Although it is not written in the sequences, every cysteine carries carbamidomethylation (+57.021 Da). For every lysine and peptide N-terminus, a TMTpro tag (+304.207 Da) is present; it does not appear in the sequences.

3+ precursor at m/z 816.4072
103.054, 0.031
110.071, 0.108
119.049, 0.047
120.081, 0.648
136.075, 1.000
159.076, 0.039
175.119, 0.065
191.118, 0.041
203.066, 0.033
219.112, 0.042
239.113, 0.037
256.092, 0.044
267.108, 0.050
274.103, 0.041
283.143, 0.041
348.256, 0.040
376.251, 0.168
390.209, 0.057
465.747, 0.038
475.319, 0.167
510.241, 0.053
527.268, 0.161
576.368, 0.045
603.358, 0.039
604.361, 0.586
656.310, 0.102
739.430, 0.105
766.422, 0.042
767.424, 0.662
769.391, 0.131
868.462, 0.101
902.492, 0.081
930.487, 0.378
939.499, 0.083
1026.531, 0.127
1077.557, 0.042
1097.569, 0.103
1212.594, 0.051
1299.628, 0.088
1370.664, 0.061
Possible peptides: {"AVEYYFASDASAVIEHTNR": "firm"}
Mods: only the fixed ones
Formula: C103[13C]7H164N26[15N]2O35
Error: -3.7 ppm
Explained intensity: 96%
Bonds covered: 17 of 18
Precursor neutral mass: 2446.200 Da
Peak identities:
m/z 110.07: imm. H
m/z 120.08: imm. F
m/z 136.08: imm. Y
m/z 159.08: internal-AS
m/z 175.12: y1
m/z 191.12: internal-FA-CO
m/z 203.07: internal-SD
m/z 219.11: internal-FA
m/z 239.11: internal-HT
m/z 256.09: internal-ASD-H2O
m/z 267.11: internal-EH
m/z 274.10: internal-ASD
m/z 348.26: a1
m/z 376.25: b1
m/z 390.21: y3
m/z 475.32: b2
m/z 510.24: y4-NH3
m/z 527.27: y4
m/z 576.37: a3
m/z 604.36: b3
m/z 656.31: y5
m/z 739.43: a4
m/z 767.42: b4
m/z 769.39: y6
m/z 868.46: y7
m/z 902.49: a5
m/z 930.49: b5
m/z 939.50: y8
m/z 1026.53: y9
m/z 1077.56: b6
m/z 1097.57: y10
m/z 1212.59: y11
m/z 1299.63: y12
m/z 1370.66: y13

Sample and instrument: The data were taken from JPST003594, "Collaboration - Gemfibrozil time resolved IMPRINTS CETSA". The biological material was derived from Homo sapiens. Sample conditions: strain: PC3; fraction: 8. Digestion of the proteins employed trypsin. Precursors were fragmented using HCD; instrument: Q Exactive.